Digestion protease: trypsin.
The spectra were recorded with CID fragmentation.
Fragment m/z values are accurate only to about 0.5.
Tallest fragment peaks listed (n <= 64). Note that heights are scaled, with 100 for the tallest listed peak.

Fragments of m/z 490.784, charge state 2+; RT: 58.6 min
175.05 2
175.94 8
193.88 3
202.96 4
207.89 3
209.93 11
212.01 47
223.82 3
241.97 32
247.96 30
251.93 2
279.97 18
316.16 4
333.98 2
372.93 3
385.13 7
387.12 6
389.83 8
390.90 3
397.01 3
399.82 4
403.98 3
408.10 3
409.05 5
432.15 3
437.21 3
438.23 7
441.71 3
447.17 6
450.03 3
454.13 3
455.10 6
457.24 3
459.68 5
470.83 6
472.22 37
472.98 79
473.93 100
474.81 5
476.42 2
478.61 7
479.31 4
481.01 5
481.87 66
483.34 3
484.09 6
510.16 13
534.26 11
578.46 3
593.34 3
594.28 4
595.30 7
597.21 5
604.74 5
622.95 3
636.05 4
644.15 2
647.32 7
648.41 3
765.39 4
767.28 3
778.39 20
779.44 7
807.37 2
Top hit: TTMLFVIR
How sure: low
Precursor neutral mass: 979.553 Da
Assignments:
387.12 → y3
534.26 → y4
647.32 → y5
778.39 → y6
389.83 → y6^2+
202.96 → b2
333.98 → b3
447.17 → b4
594.28 → b5
316.16 → b3-H2O
481.87 → parent-H2O^2+
648.41 → y5 M+1
779.44 → y6 M+1